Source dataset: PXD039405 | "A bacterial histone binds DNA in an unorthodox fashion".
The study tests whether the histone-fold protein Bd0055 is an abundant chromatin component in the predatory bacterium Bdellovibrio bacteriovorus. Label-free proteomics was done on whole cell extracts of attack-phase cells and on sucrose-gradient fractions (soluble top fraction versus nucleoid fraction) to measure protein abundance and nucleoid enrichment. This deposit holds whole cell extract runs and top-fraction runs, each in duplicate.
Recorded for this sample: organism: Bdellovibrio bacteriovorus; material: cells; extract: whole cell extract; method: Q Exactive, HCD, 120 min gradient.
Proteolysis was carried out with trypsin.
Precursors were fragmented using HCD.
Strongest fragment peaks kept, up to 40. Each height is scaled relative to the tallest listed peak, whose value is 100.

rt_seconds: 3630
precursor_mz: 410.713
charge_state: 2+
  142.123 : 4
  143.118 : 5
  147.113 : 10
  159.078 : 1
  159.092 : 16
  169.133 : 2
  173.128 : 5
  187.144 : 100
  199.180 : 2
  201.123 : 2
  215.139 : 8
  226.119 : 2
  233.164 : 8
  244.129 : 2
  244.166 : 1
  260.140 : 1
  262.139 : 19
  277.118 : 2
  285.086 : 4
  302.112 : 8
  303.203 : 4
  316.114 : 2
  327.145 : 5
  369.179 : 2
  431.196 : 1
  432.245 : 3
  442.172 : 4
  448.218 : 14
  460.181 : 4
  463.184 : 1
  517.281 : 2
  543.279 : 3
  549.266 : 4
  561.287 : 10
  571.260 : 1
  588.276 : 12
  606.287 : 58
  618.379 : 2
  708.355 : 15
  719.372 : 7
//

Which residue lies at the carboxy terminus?
The residue is lysine (K).

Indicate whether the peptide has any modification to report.
The answer is no.

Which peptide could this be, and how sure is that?
#1 TLGTWDK (0.99)

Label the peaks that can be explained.
147.113: y1, 159.078: int GT, 159.092: imm. W, 187.144: a2, 215.139: b2, 244.129: y2-H2O, 244.166: a3, 262.139: y2, 302.112: int WD, 431.196: y3-NH3, 448.218: y3, 460.181: int GTWD, 549.266: y4, 588.276: y5-H2O, 606.287: y5, 719.372: y6
Probable second peptide in the scan: LFEEGVK, 2+, precursor 411.22. Ions: 303.203: y3, 432.245: y4, 561.287: y5, 708.355: y6